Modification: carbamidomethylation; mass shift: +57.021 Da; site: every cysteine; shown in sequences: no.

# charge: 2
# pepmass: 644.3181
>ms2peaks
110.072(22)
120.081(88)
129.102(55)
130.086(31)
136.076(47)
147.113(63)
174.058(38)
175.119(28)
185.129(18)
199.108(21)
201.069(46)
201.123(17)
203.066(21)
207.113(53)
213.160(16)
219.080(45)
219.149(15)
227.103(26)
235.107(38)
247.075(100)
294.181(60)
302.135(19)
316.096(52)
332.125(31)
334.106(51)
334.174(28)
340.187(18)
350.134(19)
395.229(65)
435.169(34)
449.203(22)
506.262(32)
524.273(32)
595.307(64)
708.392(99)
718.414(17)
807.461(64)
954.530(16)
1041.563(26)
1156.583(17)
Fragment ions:
147.11  y1
294.18  y2
395.23  y3
524.27  y4
595.31  y5
708.39  y6
807.46  y7
954.53  y8
1041.56  y9
1156.58  y10
247.08  b2
334.11  b3
129.10  y1-H2O
130.09  y1-NH3
506.26  y4-H2O
316.10  b3-H2O
219.08  a2
185.13  int LA
203.07  int DS
207.11  int SF-CO
213.16  int VL
235.11  int SF
302.14  int AET
332.13  int DSF-H2O
334.17  int SFV
350.13  int DSF
449.20  int DSFV
120.08  immonium F
What it could be:
1. MDSFVLAETFK (99%)
Explained intensity: 79%; Cleavages seen: 10 of 10; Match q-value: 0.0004; Measured neutral mass: 1286.622 Da; Order not fixed by the main ion series: none

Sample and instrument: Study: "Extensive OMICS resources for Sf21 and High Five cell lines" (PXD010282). The study's record names Spodoptera frugiperda and Trichoplusia ni. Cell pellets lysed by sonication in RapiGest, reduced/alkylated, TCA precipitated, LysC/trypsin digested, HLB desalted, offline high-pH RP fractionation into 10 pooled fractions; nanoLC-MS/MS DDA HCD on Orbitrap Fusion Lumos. Recorded for this sample: strain: Sf21; material: cells; extract: tryptic peptides, high pH reversed-phase prefractionated; method: MaxQuant Andromeda peak list, HCD FTMS. Digestion protease: trypsin. Processing: isotope clusters collapsed and converted to charge 1; other peaks left as measured.